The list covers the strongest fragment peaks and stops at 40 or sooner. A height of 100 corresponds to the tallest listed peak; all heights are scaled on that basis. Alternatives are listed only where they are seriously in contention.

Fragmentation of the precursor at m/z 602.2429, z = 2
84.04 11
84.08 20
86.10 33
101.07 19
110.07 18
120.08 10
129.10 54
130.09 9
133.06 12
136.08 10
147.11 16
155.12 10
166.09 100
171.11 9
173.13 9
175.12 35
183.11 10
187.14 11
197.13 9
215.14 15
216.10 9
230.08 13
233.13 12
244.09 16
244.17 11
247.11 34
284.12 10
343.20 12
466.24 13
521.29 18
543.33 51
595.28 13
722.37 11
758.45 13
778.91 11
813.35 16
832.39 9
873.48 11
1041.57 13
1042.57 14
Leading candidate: DQM[+15.9949]SMEGFSR (high)
Theoretical neutral mass: 1202.4696 Da
Share of listed intensity explained: 19%
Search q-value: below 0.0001
Source protein: 1-phosphatidylinositol 4,5-bisphosphate phosphodiesterase beta-3 (Plcb3, P51432)
Location: 289-298
Protein's organism: Mus musculus
Fragment ions: 84.04 -> imm(E-H2O), 101.07 -> imm(Q), 120.08 -> imm(F), 175.12 -> y1, 216.10 -> a2, 244.09 -> b2, 466.24 -> y4, 595.28 -> y5, 813.35 -> y7
Probable co-eluting peptide: VM[+15.9949]LGETNPADSKPGTIR (3+), giving 247.11 -> b2, 543.33 -> y5, 758.45 -> y7, 873.48 -> y8, 1041.57 -> y10

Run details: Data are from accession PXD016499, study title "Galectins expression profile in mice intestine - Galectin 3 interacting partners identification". Species: Mus musculus. Experimental condition: strain: C57BL/6; material: jejunum enterocytes. Peptides were generated by digestion with trypsin. MS/MS fragmentation: HCD.